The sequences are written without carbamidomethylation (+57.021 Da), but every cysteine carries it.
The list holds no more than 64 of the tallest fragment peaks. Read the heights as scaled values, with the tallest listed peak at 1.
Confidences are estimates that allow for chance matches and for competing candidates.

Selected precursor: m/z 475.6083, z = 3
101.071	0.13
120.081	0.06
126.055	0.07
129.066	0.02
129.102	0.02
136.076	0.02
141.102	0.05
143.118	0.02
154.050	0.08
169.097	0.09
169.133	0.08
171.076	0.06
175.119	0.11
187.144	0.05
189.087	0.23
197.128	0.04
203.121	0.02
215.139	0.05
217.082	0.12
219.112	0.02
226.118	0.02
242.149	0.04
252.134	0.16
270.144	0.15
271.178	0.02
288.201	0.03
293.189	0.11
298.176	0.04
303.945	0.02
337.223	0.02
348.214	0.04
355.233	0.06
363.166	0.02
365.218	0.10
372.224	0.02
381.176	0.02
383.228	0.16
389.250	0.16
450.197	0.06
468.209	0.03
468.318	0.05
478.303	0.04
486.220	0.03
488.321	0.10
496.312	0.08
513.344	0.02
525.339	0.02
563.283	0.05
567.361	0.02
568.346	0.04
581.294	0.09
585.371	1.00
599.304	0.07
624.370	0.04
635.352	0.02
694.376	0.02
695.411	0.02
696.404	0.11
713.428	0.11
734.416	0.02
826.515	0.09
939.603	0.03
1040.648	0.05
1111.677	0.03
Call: SEPATLLQPVTIR
Match confidence: 99%
Lower-ranked matches: nothing close
Molecular formula: C63H109N17O20; Error: -0.3 ppm; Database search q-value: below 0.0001; Neutral mass: 1423.803 Da
Marked peaks: 101.071 Q immonium, 141.102 int(PA-CO), 169.097 int(PA), 169.133 int(PV-CO), 175.119 y1, 187.144 int(TL-CO), 189.087 a2, 197.128 int(PV), 215.139 int(TL), 217.082 b2, 226.118 int(QP), 242.149 int(LQ), 252.134 int(PAT-H2O), 270.144 int(PAT), 271.178 y2-NH3, 288.201 y2, 293.189 y5++, 298.176 int(PVT), 348.214 y6-H2O++, 355.233 int(LLQ), 372.224 y3-NH3, 383.228 int(PATL), 389.250 y3, 468.209 b5-H2O, 486.220 b5, 488.321 y4, 496.312 int(PATLL), 567.361 y5-H2O, 568.346 y5-NH3, 581.294 b6-H2O, 585.371 y5, 599.304 b6, 624.370 int(PATLLQ), 694.376 b7-H2O, 696.404 y6-NH3, 713.428 y6, 826.515 y7, 939.603 y8, 1040.648 y9, 1111.677 y10

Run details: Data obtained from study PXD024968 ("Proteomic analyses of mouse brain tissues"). The sample under study is from Mus musculus. Digested with trypsin. Tandem mass spectra were obtained on Q Exactive HF by means of HCD fragmentation.